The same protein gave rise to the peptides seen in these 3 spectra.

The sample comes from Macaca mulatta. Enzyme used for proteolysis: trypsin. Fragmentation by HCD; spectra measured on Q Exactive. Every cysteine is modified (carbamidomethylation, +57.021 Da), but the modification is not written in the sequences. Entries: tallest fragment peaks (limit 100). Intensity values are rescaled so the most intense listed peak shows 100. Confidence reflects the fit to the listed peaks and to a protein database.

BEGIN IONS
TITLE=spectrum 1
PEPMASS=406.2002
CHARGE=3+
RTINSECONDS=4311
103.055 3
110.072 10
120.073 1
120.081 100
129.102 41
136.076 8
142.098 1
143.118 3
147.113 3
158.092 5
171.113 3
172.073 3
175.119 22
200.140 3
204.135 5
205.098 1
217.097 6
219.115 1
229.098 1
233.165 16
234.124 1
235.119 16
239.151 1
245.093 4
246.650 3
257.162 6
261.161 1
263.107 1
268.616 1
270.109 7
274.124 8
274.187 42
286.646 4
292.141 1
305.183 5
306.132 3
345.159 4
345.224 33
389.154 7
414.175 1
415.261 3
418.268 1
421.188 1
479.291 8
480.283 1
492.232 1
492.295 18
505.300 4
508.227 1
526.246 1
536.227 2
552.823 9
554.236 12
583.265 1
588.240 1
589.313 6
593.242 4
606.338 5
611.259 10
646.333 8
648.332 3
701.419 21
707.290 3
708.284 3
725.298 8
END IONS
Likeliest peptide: HPGDFGNFAVR
Probability: 0.99
Matched peaks: Imm-F 120.081 | y2 274.187 | y3 345.224 | y1 175.119 | y4 492.295 | b2 235.119 | b5 554.236 | b6 611.259 | Imm-H 110.072 | y6-NH3 646.333 | b7 725.298 | b4-H2O 389.154 | int(PGD) 270.109 | y2-NH3 257.162 | y5-NH3 589.313 | y5 606.338 | y1-NH3 158.092 | b6-H2O 593.242 | b7-H2O 707.290 | int(AV) 171.113 | int(GN) 172.073 | y4 2+ 246.650 | b6 2+ 306.132 | int(AV-CO) 143.118 | b5-H2O 536.227 | b5-H2O 2+ 268.616 | b3 292.141 | int(FA) 219.115 | a6 583.265 | int(FG) 205.098 | int(PGDFGN) 588.240
Looks chimeric with: LFGAKPVSLTGK (3+, m/z 406.58): y1 147.113 | y2 204.135 | b2 261.161 | y3 305.183 | y4 418.268 | y5 505.300 | y7 701.419

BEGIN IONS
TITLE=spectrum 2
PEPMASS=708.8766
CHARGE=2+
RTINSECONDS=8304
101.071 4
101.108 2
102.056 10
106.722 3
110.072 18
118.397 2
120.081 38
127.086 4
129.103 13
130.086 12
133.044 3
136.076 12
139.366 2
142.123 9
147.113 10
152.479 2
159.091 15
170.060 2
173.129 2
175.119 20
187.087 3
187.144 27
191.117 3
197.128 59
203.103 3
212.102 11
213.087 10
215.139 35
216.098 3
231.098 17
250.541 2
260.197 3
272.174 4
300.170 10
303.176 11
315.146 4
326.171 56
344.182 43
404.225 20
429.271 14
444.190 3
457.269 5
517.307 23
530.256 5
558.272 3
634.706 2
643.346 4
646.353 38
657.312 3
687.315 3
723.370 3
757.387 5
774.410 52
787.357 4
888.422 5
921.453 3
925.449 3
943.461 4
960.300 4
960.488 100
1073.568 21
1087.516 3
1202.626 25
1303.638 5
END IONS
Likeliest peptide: ITEIWQELTQR
Probability: 0.99
Matched peaks: y7 960.488 | b2-H2O 197.128 | b3-H2O 326.171 | y6 774.410 | b3 344.182 | y5 646.353 | b2 215.139 | a2 187.144 | y9 1202.626 | y4 517.307 | y8 1073.568 | y3 404.225 | y1 175.119 | int(TE) 231.098 | Imm-W 159.091 | a4 429.271 | y2 303.176 | int(IW) 300.170 | int(TE-H2O) 213.087 | Imm-E 102.056 | y6-NH3 757.387 | b4 457.269 | int(IW-CO) 272.174 | b5 643.346 | Imm-Q 101.071 | y7-NH3 943.461 | int(WQ) 315.146 | int(TE-CO) 203.103 | int(WQE) 444.190

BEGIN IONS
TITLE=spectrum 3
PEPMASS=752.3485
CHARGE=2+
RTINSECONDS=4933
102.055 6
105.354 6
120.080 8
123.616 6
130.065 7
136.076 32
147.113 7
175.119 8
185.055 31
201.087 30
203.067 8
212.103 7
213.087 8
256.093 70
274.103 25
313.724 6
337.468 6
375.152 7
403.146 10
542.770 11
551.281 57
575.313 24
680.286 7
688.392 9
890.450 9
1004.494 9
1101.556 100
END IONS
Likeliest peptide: DSAEPNSDLAESIR
Probability: 0.99
Matched peaks: y10 1101.556 | b3-H2O 256.093 | y10 2+ 551.281 | b2-H2O 185.055 | int(AE) 201.087 | b3 274.103 | y5 575.313 | y10-NH3 2+ 542.770 | b4 403.146 | y8 890.450 | y6 688.392 | y9 1004.494 | y1 175.119 | b2 203.067 | a4 375.152 | int(PN) 212.103 | Imm-E 102.055

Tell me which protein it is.
Superoxide dismutase [Cu-Zn] (SOD3, H9FYU6).

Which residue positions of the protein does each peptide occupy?
DSAEPNSDLAESIR (23-36), ITEIWQELTQR (42-52), HPGDFGNFAVR (142-152).

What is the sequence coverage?
Residues covered: 36; residues in the protein: 240; coverage: 15%.